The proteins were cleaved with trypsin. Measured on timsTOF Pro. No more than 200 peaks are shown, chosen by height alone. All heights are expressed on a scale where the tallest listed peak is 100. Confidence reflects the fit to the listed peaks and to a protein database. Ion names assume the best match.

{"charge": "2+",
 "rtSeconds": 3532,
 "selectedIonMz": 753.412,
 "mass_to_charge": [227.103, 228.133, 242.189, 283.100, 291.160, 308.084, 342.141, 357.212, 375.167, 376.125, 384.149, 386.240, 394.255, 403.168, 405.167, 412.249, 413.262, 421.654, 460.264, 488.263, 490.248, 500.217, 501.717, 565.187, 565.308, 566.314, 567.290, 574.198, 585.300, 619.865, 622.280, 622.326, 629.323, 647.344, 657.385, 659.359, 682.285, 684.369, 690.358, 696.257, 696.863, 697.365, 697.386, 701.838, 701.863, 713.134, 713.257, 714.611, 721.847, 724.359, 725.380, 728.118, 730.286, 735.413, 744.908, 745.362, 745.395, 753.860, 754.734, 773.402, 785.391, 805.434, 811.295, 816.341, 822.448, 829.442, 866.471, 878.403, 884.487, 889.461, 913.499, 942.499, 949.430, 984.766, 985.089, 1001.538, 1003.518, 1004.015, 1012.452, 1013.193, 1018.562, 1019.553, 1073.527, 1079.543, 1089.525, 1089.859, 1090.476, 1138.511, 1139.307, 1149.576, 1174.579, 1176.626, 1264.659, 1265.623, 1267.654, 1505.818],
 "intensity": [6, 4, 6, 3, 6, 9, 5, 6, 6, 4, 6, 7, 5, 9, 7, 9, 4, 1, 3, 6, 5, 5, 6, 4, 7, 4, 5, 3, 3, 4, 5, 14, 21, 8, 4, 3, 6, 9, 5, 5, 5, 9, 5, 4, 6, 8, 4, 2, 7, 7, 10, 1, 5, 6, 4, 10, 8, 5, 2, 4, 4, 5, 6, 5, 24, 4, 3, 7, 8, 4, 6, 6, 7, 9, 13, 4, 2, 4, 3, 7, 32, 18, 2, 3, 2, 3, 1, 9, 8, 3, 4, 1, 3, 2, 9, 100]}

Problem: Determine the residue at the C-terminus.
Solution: Residue: arginine (R).

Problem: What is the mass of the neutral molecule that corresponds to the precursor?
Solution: 1504.809 Da; that is (m/z − 1.00728) times 2.

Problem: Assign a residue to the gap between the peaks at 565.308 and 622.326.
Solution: The observed gap, 57.018, agrees with the residue mass of glycine (G), 57.021.

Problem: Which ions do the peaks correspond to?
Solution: 242.189 is b2, 357.212 is b3, 375.167 is KDM internal, 488.263 is b4, 565.308 is y4, 566.314 is y4 isotope, 567.290 is b5-H2O, 585.300 is b5, 622.326 is y5, 684.369 is b6, 696.863 is y12²⁺, 735.413 is y6, 744.908 is parent-NH3²⁺, 805.434 is y7-NH3, 822.448 is y7, 866.471 is b8-H2O, 884.487 is b8, 1001.538 is y9-NH3, 1018.562 is y9, 1264.659 is y11, 1505.818 is parent

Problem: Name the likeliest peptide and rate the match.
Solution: LKDMPVSIGYLNR, very strong